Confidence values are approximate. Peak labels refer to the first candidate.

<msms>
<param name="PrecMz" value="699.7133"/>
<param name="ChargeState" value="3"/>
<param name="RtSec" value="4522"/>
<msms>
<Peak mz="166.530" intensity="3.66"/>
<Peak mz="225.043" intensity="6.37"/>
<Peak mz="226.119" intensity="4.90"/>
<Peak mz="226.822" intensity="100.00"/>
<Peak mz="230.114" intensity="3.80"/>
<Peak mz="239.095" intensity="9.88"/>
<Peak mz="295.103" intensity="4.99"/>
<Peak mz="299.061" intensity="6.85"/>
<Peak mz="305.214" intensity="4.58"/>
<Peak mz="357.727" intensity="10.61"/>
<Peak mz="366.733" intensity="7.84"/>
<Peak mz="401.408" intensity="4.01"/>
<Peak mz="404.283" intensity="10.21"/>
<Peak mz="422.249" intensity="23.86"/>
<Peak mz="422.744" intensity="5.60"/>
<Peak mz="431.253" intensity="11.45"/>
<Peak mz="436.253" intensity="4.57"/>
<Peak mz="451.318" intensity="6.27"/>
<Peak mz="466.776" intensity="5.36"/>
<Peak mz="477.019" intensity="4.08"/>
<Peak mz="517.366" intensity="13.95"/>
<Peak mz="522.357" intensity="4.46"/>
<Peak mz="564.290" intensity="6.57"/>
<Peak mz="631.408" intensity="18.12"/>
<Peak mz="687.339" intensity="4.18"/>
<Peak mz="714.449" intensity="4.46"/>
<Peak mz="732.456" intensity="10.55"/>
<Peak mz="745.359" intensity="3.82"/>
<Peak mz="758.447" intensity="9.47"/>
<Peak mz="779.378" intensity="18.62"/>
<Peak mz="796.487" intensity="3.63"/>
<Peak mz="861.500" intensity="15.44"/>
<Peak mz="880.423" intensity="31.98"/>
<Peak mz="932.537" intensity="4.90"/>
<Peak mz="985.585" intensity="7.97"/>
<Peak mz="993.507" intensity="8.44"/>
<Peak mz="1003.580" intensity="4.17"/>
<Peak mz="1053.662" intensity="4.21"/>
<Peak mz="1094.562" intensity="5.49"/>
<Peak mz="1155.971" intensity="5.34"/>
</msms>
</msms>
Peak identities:
| m/z | ion |
|---|---|
| 564.290 | y4 |
| 779.378 | y6 +SQ |
| 880.423 | y7 +T |
| 993.507 | y8 +L |
| 1094.562 | y9 +T |
| 404.283 | b1 +(tmtpro)-V |
| 517.366 | b2 +L |
| 631.408 | b3 +N |
| 732.456 | b4 +T |
| 861.500 | b5 +E |
| 932.537 | b6 +A |
| 1003.580 | b7 +A |
| 714.449 | b4-H2O |
| 305.214 | tag ion |
Candidate: (tmtpro)-VLNTEAATLTSQFNQR
Probability correct: 0.99
Modifications: a TMTpro tag on the N-terminus
Precursor error: -0.3 ppm
Neutral mass: 2096.118 Da

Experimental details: The protein sample was treated with trypsin for digestion. These spectra were measured on Orbitrap Fusion Lumos.